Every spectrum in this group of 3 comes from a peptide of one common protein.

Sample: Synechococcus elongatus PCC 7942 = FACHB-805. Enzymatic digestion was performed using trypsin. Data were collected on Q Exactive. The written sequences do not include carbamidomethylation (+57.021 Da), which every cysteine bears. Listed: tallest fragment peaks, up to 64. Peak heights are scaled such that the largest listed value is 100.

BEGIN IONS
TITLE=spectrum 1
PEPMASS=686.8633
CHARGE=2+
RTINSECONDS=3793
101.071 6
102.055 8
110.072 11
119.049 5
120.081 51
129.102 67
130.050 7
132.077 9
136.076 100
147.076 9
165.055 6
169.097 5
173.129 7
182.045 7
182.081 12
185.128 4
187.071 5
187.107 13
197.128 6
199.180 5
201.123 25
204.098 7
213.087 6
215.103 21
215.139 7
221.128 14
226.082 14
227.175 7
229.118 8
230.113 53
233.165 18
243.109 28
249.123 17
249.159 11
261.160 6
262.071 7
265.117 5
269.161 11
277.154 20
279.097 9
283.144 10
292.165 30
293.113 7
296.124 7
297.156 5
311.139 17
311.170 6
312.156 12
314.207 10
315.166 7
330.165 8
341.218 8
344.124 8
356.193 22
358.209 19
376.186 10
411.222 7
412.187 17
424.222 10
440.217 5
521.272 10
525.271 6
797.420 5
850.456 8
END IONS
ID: VDITFYLYKPN (high)
Assigned peaks: 136.076: imm(Y), 230.113: y2, 120.081: imm(F), 215.103: b2, 358.209: y3, 412.187: internal TFY, 187.107: a2, 312.156: internal DIT-H2O, 424.222: internal FYL, 521.272: y4, 330.165: internal DIT, 411.222: b4-H2O, 525.271: internal ITFY, 213.087: y2-NH3, 797.420: y6, 440.217: internal YLY

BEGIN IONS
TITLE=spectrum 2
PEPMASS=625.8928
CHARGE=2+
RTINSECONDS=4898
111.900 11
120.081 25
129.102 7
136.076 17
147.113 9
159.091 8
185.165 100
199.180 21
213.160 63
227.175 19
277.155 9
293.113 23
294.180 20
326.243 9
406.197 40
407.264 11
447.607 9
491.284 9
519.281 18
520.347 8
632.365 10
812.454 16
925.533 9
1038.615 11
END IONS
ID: LVLLYELLFK (high)
Assigned peaks: 185.165: a2, 213.160: b2, 406.197: internal LYE, 120.081: imm(F), 293.113: internal YE, 199.180: internal LL-CO, 294.180: y2, 227.175: internal LL, 519.281: internal LLYE, 136.076: imm(Y), 812.454: y6, 1038.615: y8, 407.264: y3, 632.365: y5-NH3, 326.243: b3, 147.113: y1, 925.533: y7, 277.155: y2-NH3, 520.347: y4, 129.102: y1-H2O

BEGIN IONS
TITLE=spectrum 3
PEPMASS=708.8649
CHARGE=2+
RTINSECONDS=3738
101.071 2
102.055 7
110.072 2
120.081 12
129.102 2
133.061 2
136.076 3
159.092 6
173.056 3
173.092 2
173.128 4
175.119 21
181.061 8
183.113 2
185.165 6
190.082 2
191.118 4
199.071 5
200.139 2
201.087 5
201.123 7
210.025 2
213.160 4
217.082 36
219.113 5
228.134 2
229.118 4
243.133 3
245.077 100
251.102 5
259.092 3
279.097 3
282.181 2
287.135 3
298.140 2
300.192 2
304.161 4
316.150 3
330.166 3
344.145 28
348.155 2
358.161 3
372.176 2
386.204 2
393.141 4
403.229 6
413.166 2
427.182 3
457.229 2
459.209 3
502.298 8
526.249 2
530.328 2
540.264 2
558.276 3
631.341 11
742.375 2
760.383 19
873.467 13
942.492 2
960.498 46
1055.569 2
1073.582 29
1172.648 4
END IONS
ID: DEVLSLEEVVER (high)
Assigned peaks: 245.077: b2, 960.498: y8, 217.082: a2, 1073.582: y9, 344.145: b3, 175.119: y1, 760.383: y6, 873.467: y7, 631.341: y5, 502.298: y4, 201.123: internal LS, 102.055: imm(E), 185.165: internal VL-CO, 403.229: y3, 173.128: internal LS-CO, 213.160: internal VL, 229.118: internal EV, 304.161: y2, 1172.648: y10, 259.092: internal EE, 287.135: y2-NH3, 459.209: internal SLEE, 316.150: a3, 330.166: internal SLE, 358.161: internal EEV, 243.133: internal LE, 183.113: internal LS-H2O, 742.375: y6-H2O, 1055.569: y9-H2O, 457.229: b4, 942.492: y8-H2O, 386.204: y3-NH3, 526.249: b5-H2O, 300.192: internal VLS, 372.176: internal LEE, 282.181: internal VLS-H2O

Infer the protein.
ATPase (Synpcc7942_0181, Q31RV6).

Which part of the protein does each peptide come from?
VDITFYLYKPN (89-99), DEVLSLEEVVER (144-155), LVLLYELLFK (384-393).

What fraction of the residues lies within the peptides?
Covered residues: 33/457 (7%).